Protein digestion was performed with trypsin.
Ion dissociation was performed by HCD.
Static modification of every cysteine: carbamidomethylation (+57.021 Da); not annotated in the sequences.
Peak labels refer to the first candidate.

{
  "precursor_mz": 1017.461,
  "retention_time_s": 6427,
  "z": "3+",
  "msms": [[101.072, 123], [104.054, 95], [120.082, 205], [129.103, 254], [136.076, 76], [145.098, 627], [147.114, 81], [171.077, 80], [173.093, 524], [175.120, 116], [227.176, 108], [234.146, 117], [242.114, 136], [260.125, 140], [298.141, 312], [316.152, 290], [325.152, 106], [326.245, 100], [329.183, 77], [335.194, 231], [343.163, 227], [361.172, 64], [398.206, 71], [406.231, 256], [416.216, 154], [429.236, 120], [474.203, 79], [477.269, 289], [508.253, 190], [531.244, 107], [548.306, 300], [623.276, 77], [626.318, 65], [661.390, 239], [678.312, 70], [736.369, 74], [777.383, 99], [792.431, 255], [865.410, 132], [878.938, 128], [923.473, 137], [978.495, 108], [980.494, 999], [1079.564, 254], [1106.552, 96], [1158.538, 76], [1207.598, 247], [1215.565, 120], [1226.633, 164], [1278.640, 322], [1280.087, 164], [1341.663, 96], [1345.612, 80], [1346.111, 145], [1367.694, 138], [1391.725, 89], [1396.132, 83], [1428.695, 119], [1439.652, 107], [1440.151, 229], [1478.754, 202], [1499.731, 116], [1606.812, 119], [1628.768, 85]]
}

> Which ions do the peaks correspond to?
147.114: y1 +K | 234.146: y2 +S | 335.194: y3 +T | 406.231: y4 +A | 477.269: y5 +A | 548.306: y6 +A | 661.390: y7 +L | 792.431: y8 +M | 923.473: y9 +M | 980.494: y10 +G | 1079.564: y11 +V | 1226.633: y12 +F | 1341.663: y13 +D | 1428.695: y14 +S | 1499.731: y15 +A | 1628.768: y16 +E | 878.938: y17²⁺ +K | 1158.538: y22²⁺ | 1215.565: y23²⁺ +N | 1280.087: y24²⁺ +E | 1345.612: y25²⁺ +M | 1396.132: y26²⁺ +T | 1439.652: y27²⁺ +S | 173.093: b2 +TA | 260.125: b3 +S | 361.172: b4 +T | 129.103: y1-H2O | 242.114: b3-H2O | 343.163: b4-H2O | 474.203: b5-H2O | 145.098: a2 | 298.141: internal ESV-H2O | 316.152: internal ESV | 329.183: internal KEA | 416.216: internal KEAS | 104.054: imm(M) | 120.082: imm(F) | 1346.111: y25²⁺ isotope | 1440.151: y27²⁺ isotope

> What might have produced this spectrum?
TASTMENDEESVKEASDFVGMMLAAATSK
Confidence: 99%
Other contenders: n/a

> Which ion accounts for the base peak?
m/z 980.494 is due to y10, that is, the last 10 residues (GMMLAAATSK), charge 1+.

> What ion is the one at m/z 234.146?
The ion y2 accounts for m/z 234.146: the last 2 residues (SK), charge 1+.

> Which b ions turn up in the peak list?
b2, b3 and b4.

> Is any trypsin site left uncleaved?
Missed after K13; count 1.